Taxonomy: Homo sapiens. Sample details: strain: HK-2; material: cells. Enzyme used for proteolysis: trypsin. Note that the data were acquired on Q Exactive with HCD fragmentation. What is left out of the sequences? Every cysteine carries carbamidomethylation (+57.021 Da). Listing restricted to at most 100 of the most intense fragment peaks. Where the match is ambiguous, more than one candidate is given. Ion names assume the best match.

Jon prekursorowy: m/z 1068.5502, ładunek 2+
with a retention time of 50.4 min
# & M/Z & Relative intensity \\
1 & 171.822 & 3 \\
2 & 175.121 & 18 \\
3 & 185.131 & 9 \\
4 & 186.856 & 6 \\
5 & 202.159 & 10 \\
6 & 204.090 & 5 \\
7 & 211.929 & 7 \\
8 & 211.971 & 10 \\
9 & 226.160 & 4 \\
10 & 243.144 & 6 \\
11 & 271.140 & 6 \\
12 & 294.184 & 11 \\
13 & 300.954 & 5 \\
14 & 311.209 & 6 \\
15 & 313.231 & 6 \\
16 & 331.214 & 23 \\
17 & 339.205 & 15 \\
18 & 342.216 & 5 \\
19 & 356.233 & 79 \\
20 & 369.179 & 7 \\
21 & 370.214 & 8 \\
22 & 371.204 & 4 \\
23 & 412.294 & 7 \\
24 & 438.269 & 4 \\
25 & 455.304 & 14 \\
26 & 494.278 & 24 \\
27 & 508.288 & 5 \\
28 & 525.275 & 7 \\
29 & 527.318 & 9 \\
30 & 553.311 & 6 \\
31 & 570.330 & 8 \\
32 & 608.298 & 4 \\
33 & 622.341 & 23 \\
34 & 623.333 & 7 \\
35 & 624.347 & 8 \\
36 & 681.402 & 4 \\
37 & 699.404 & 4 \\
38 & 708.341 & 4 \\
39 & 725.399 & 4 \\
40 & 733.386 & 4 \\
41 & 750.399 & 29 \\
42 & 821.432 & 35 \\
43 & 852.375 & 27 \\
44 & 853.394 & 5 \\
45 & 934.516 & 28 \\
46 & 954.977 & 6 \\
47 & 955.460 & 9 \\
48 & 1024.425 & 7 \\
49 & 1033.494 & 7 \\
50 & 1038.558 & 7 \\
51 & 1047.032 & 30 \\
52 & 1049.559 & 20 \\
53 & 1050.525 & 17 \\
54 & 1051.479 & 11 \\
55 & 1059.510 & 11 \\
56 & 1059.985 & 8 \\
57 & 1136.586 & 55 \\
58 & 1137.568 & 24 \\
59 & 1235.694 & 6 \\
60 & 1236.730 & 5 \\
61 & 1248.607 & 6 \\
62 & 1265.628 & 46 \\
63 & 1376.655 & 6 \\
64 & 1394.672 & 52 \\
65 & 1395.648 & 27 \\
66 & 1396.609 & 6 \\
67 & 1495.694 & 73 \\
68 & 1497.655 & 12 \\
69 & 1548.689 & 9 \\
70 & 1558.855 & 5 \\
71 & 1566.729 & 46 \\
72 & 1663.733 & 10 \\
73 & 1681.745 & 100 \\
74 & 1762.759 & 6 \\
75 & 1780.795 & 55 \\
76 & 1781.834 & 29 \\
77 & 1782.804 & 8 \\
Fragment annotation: 175.12 is y1+; 331.21 is y3+; 494.28 is y4+; 622.34 is y5+; 750.40 is y6+; 821.43 is y7+; 934.52 is y8+; 1049.56 is y9+; 525.28 is y9++; 1136.59 is y10+; 1265.63 is y11+; 1394.67 is y12+; 185.13 is b2+; 356.23 is b3+; 455.30 is b4+; 570.33 is b5+; 1248.61 is y11-NH3+; 1376.66 is y12-H2O+; 339.21 is b3-NH3+; 553.31 is b5-NH3+; 624.35 is b6-NH3+; 725.40 is b7-NH3+; 342.22 is internal-AK[+43.0058]V
Top candidate: LAK[+43.0058]VDATEESDLAQQYGVR - 0.90
Matched intensity: 42%